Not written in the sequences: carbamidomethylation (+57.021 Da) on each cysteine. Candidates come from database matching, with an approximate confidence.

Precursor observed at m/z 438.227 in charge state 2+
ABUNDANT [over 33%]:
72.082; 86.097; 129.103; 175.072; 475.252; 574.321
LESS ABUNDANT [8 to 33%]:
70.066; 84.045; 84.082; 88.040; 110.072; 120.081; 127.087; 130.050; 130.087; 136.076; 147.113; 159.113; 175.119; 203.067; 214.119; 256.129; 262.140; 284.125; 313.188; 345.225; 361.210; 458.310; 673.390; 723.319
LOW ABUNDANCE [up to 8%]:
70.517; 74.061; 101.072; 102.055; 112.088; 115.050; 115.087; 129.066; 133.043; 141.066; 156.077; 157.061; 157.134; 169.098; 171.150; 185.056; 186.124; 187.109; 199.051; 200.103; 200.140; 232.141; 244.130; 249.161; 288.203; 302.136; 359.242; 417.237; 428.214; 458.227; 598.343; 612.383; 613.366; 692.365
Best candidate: DSVVNVDK (99%)
PTMs: none
Intensity explained: 60%
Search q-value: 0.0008
Precursor neutral mass: 874.439 Da
Residues the ladder does not order: D1-S2
Annotation:
72.082  V immonium
84.082  K-NH3 immonium
88.040  a1
129.103  y1-H2O
130.087  y1-NH3
147.113  y1
159.113  internal SV-CO
169.098  internal SV-H2O
175.072  a2
185.056  b2-H2O
186.124  internal VN-CO
187.109  internal SV
203.067  b2
214.119  internal VN
244.130  y2-H2O
262.140  y2
284.125  b3-H2O
302.136  b3
313.188  internal VVN
361.210  y3
428.214  internal VNVD
458.227  y4-NH3
475.252  y4
574.321  y5
673.390  y6

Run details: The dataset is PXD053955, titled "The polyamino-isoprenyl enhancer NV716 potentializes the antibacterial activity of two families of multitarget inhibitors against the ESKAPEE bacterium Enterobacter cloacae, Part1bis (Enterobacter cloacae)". The origin of the sample is Enterobacter cloacae. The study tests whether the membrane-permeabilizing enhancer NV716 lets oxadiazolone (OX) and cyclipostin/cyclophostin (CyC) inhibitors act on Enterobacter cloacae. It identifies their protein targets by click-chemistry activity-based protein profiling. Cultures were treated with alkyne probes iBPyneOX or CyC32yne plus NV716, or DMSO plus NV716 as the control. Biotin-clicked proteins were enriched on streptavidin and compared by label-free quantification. Experimental condition: strain: ATCC 23355; material: cell lysate; extract: streptavidin enrichment of click-labelled proteins. Digestion of the proteins employed trypsin. MS instrument: Q Exactive Plus. Processing: isotope clusters collapsed and converted to charge 1; other peaks left as measured.